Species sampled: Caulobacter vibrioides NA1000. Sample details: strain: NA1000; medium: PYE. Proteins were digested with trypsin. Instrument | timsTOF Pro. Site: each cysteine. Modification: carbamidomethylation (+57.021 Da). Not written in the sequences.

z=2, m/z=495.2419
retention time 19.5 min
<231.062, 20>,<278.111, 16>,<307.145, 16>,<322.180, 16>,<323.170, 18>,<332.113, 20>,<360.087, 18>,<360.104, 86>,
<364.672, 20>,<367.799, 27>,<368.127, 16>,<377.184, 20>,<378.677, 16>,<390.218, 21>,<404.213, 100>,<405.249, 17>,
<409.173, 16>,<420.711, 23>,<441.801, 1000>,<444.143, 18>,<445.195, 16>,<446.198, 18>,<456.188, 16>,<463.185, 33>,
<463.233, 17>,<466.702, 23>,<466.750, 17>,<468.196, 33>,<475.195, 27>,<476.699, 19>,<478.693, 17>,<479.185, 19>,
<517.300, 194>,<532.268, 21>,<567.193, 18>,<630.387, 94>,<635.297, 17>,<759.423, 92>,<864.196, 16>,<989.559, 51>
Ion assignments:
404.213,y4
517.300,y5
630.387,y6
759.423,y7
231.062,b2
360.104,b3
332.113,a3
Candidate peptides: {"DDEIIAEGK": "99%"}
Calculated monoisotopic mass: 988.4713 Da
Precursor mass error: -2.1 ppm
Explained intensity: 27%
Bonds covered: 4 of 8
Protein match: Dihydroorotase (CCNA_00392, A0A0H3C5S1)
Location: 424-432
Protein's organism: Caulobacter vibrioides
Residues whose order the peaks leave open: A6-K9